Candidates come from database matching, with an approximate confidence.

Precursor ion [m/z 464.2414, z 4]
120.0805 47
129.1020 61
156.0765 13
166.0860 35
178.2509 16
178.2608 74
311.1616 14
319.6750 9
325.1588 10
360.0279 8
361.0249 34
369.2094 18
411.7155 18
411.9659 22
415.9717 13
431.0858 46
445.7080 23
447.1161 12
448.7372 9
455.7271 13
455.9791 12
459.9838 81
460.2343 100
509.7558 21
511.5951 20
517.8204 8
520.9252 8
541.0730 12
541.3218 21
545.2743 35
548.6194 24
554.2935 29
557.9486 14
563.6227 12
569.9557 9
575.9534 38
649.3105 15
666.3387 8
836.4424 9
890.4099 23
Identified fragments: y1 +F 166.0860, y8 890.4099, y8^2+ 445.7080, y9^2+ +K 509.7558, y10^2+ +A 545.2743, y15^3+ 575.9534, b5 666.3387, b7 +VA 836.4424, b15^3+ 563.6227, b5-NH3 649.3105, b5-NH3^2+ 325.1588, precursor-NH3^4+ 459.9838, F immonium 120.0805, precursor-NH3^4+ isotope 460.2343
Top candidate: KSRMYVAKGSARESHF [0.90]
Modified residues: none | Monoisotopic mass: 1852.9366 Da | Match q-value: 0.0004 | Stretches of unproven order: S2-Y5, G9-H15

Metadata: The sample is from Homo sapiens. Experimental condition: material: brain tumor tissue; clinical group: medulloblastoma; extract: HLA class II immunoprecipitation (Tü39 and L243). Take into account that no protease digestion was applied to these peptides. Precursors were fragmented using HCD; instrument: Orbitrap Fusion Lumos.